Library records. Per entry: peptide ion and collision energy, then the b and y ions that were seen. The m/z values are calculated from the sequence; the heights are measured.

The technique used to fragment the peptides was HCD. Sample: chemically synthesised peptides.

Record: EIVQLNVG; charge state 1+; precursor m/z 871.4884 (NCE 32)
243.134 = 100 "b2"
289.151 = 5 "y3"
342.202 = 38 "b3"
402.235 = 6 "y4"
470.261 = 77 "b4"
530.293 = 6 "y5"
583.345 = 31 "b5"
697.388 = 13 "b6"
796.456 = 15 "b7"

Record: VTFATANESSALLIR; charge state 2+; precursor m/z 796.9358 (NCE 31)
175.119 = 21 "y1"
201.123 = 19 "b2"
288.203 = 12 "y2"
348.192 = 8 "b3"
401.287 = 19 "y3"
419.229 = 9 "b4"
501.783 = 1 "y9 2+"
514.371 = 15 "y4"
520.277 = 4 "b5"
585.408 = 15 "y5"
587.825 = 2 "y11 2+"
591.314 = 3 "b6"
672.440 = 24 "y6"
696.878 = 1 "y13 2+"
705.357 = 1 "b7"
759.472 = 63 "y7"
834.399 = 2 "b8"
888.515 = 39 "y8"
1002.558 = 93 "y9"
1073.595 = 87 "y10"
1174.643 = 100 "y11"
1245.680 = 55 "y12"
1392.748 = 23 "y13"
1493.796 = 3 "y14"

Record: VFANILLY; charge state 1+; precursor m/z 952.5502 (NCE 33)
247.144 = 60 "b2"
295.165 = 10 "y2"
318.181 = 32 "b3"
432.224 = 82 "b4"
545.308 = 100 "b5"
658.392 = 41 "b6"
771.476 = 7 "b7"

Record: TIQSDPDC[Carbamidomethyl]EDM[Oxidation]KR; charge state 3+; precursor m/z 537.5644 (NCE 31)
175.119 = 6 "y1"
215.139 = 20 "b2"
303.214 = 1 "y2"
343.198 = 3 "b3"
427.678 = 12 "y6 2+"
450.249 = 5 "y3"
485.192 = 3 "y7 2+"
533.718 = 100 "y8 2+"
565.276 = 5 "y4"
591.232 = 12 "y9 2+"
634.748 = 23 "y10 2+"
694.319 = 5 "y5"
698.777 = 26 "y11 2+"
854.349 = 9 "y6"
969.376 = 4 "y7"
1066.429 = 19 "y8"
1181.456 = 3 "y9"
1268.488 = 1 "y10"

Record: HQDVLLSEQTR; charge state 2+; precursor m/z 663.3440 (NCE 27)
175.119 = 6 "y1"
266.125 = 86 "b2"
276.167 = 3 "y2"
381.152 = 26 "b3"
404.225 = 9 "y3"
480.220 = 28 "b4"
533.268 = 7 "y4"
576.288 = 1 "b10 2+"
593.304 = 22 "b5"
594.815 = 14 "y10 2+"
620.300 = 42 "y5"
706.388 = 16 "b6"
733.384 = 38 "y6"
793.420 = 2 "b7"
846.468 = 41 "y7"
922.463 = 3 "b8"
945.536 = 29 "y8"
1050.521 = 1 "b9"
1060.563 = 100 "y9"
1151.569 = 1 "b10"
1188.622 = 47 "y10"

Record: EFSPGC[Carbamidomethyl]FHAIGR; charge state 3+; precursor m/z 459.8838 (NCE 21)
232.140 = 2 "y2"
277.118 = 4 "b2"
277.164 = 1 "y5 2+"
345.224 = 2 "y3"
350.698 = 3 "y6 2+"
416.262 = 4 "y4"
430.713 = 4 "y7 2+"
459.224 = 32 "y8 2+"
507.751 = 100 "y9 2+"
551.267 = 49 "y10 2+"
553.320 = 3 "y5"
624.801 = 1 "y11 2+"
700.389 = 2 "y6"
917.441 = 1 "y8"